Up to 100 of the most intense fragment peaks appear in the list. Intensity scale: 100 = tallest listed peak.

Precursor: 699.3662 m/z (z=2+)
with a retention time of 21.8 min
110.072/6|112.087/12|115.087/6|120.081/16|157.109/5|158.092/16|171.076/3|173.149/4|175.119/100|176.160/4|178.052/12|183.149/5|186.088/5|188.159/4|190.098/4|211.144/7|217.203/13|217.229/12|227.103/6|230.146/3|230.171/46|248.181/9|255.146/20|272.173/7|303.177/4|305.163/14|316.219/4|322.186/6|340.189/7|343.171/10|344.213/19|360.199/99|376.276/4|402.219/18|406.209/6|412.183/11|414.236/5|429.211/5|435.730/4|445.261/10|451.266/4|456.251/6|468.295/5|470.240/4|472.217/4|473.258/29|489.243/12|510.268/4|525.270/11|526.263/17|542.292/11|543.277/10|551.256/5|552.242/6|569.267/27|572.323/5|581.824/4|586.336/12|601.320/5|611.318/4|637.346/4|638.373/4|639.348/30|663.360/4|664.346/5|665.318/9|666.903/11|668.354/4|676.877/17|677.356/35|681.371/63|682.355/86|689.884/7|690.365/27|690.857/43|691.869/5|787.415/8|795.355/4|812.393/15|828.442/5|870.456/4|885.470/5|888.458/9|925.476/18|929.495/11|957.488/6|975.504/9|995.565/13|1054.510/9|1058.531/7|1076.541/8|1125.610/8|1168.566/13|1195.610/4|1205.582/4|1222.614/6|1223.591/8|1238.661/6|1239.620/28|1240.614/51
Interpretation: [+229.1629]-NEINSTSTFR
Reliability: almost certain, 99%
Competing matches: n/a
Modified residues: a TMT 6/10/11-plex tag on the N-terminus; Elemental formula: C56[13C]4H97N16[15N]O21; Calculated monoisotopic mass: 1396.7149 Da; Precursor error: +2.1 ppm; Explained intensity: 36%; Bond coverage: 8 of 9; Observed mass: 1396.718 Da; Residues whose order the peaks leave open: N4-S5
Identified fragments: imm. R-NH3 112.087, imm. F 120.081, y1-H2O 157.109, y1-NH3 158.092, y1 175.119, intact tag 230.171, y2-NH3 305.163, a1 316.219, y2 322.186, b1 344.213, y3-NH3 406.209, a2 445.261, b2 473.258, y4 510.268, b3 586.336, y5 611.318, parent-H2O++ 690.365, parent-NH3++ 690.857, b5 787.415, y7-NH3 795.355, y7 812.393, b6-H2O 870.456, b6 888.458, y8 925.476, b7-H2O 957.488, b7 975.504, y9 1054.510, b8-H2O 1058.531, b8 1076.541, a9 1195.610, b9-H2O 1205.582, b9 1223.591

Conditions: Sample species: Rattus norvegicus. The sample: material: adenohypophysis; multiplexed conditions: negative control and GnRH (gonadorelin) treated. Proteins were cut into peptides with trypsin. Tandem mass spectra were obtained on Q Exactive HF by means of HCD fragmentation.